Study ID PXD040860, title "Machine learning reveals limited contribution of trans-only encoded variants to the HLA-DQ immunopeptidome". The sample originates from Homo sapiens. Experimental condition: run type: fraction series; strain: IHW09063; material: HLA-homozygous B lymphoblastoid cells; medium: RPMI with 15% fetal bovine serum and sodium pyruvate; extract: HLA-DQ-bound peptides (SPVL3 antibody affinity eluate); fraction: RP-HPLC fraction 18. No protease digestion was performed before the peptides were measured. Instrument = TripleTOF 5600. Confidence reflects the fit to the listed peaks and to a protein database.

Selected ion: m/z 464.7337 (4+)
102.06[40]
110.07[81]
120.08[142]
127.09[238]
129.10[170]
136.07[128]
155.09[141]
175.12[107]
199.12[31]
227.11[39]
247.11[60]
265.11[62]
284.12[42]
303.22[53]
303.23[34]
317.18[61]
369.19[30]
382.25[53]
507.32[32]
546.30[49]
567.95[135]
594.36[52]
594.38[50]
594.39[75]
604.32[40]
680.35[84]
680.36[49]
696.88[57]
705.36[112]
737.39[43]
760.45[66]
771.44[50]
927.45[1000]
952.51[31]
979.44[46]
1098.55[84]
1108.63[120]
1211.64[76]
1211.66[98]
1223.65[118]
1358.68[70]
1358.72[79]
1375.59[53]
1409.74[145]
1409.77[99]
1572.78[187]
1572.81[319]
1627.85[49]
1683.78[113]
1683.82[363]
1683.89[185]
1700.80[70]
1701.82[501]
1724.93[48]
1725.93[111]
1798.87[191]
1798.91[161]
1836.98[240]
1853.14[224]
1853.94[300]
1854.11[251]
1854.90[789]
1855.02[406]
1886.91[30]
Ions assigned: 175.12 (y1 +R); 303.22 (y2 +K); 594.38 (y4 +KY); 952.51 (y7 +ETQ); 1108.63 (y8 +R); 1223.65 (y9 +D); 1409.74 (y10 +W); 705.36 (y10++); 1572.78 (y11 +Y); 1701.82 (y12 +E); 567.95 (y12+++); 1798.87 (y13 +P); 155.09 (b2 +GP); 284.12 (b3 +E); 546.30 (y8-NH3++); 696.88 (y10-NH3++); 1683.82 (y12-H2O); 127.09 (a2); 102.06 (Imm-E); 136.07 (Imm-Y)
Putative IDs:
#1 GPEYWDRETQKYKR (99%)
Modified residues: none; Monoisotopic mass: 1854.9013 Da; Error: +2.4 ppm; Backbone bonds with an ion: 10 of 13; Protein match: HLA class I histocompatibility antigen, C alpha chain (HLA-C, P10321); Stretches of unproven order: E8-Q10, K11-Y12